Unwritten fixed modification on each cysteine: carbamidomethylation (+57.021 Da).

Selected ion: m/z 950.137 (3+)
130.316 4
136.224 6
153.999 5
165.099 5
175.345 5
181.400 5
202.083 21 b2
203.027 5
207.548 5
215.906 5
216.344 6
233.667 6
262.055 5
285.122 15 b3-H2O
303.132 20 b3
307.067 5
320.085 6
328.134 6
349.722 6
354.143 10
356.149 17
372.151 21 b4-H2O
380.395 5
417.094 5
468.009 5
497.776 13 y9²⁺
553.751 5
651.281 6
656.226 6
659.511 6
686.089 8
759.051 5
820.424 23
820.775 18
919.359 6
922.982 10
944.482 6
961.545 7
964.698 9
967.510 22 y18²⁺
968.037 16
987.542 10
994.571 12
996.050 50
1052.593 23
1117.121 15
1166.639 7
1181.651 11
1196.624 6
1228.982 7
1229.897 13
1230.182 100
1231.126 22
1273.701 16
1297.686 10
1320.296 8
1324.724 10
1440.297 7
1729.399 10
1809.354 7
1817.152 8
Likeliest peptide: SNTSPEELGPLANQLTSDYGRLASEAK, about even
Precursor neutral mass: 2847.389 Da

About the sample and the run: Organism(s): Homo sapiens. Protease: trypsin. The experiment used HCD for fragmentation.